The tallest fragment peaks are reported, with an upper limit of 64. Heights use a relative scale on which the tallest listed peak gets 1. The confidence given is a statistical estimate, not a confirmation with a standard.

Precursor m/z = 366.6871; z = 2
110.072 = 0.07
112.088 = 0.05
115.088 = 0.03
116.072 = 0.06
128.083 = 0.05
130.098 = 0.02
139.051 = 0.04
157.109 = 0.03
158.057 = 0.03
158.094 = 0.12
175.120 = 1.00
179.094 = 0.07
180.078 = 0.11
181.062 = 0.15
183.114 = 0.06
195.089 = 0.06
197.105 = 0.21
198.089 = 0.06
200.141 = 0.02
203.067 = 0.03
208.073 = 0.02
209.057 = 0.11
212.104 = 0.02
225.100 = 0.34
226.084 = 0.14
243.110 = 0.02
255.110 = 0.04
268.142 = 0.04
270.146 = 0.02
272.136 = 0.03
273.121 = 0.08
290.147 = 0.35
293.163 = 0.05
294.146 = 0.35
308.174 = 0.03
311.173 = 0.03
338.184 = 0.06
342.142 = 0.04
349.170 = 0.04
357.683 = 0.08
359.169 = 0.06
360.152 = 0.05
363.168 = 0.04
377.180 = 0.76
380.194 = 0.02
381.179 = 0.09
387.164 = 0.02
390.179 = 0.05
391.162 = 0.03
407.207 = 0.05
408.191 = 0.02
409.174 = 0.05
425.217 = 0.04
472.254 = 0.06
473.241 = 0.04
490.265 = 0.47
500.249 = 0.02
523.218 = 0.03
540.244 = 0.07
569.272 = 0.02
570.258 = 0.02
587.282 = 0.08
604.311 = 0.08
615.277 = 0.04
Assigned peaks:
ion	m/z
immonium R-NH3	112.09
y1-H2O+	157.11
y1-NH3+	158.09
y1+	175.12
SD internal	203.07
b2-H2O+	225.10
b2-NH3+	226.08
b2+	243.11
y2-H2O+	272.14
y2-NH3+	273.12
y2+	290.15
y5-NH3++	294.15
b3-H2O+	338.18
p-H2O++	357.68
y3-H2O+	359.17
y3-NH3+	360.15
y3+	377.18
b4-H2O+	425.22
y4-H2O+	472.25
y4-NH3+	473.24
y4+	490.27
b5-H2O+	540.24
y5-NH3+	587.28
y5+	604.31
Putative peptide: QNLSDR 0.99
Explained intensity: 69%; Protein: Phytanoyl-CoA dioxygenase domain-containing protein 1 (PHYHD1, Q5SRE7); Protein positions: 250-255; Organism: Homo sapiens; Neutral mass: 731.360 Da

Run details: Organism of origin: Homo sapiens. Proteins were proteolysed with trypsin. Fragmentation by HCD.